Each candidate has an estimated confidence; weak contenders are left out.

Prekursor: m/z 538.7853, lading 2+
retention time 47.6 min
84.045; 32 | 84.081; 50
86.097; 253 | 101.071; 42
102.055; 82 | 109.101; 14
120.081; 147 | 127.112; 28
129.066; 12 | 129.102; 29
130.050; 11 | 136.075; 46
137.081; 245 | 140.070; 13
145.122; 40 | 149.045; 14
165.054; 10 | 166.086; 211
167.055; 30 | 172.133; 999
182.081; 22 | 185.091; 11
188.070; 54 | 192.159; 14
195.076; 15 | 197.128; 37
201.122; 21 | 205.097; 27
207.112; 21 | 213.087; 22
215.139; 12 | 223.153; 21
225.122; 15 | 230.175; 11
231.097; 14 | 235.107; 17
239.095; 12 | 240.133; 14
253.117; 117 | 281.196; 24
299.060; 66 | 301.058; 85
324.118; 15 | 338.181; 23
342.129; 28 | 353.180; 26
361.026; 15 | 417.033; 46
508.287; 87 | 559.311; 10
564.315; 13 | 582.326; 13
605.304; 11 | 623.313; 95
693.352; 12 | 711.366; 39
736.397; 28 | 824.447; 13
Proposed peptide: (pyro)-QIQKTEISF
Probability: 0.99
Matched intensity: 33%
Backbone bonds with an ion: 6 of 8
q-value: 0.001
From protein: Sodium/potassium-transporting ATPase subunit beta-1 (ATP1B1, P05026)
Residues: 82-90
Precursor neutral mass: 1075.556 Da
Order not shown by the fragments: Q1-I2, K4-T5
Fragment matches: 84.045 -> a1, 84.081 -> imm. K-NH3, 86.097 -> imm. L/I, 101.071 -> imm. Q, 102.055 -> imm. E, 120.081 -> imm. F, 166.086 -> y1, 197.128 -> a2, 207.112 -> b2-H2O, 225.122 -> b2, 235.107 -> y2-H2O, 253.117 -> y2, 353.180 -> b3, 564.315 -> b5-H2O, 582.326 -> b5, 693.352 -> b6-H2O, 711.366 -> b6, 824.447 -> b7

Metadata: The sample material stems from Homo sapiens. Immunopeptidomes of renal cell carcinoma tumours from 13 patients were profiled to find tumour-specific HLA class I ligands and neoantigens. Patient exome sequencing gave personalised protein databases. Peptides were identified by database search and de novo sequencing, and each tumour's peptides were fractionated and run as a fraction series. Sample conditions: material: kidney tumour tissue; clinical group: renal cell carcinoma; extract: HLA class I immunopeptides (W6/32 immunoprecipitation); fraction: 4. Sample preparation did not include digestion with a protease. These spectra were measured on Q Exactive HF.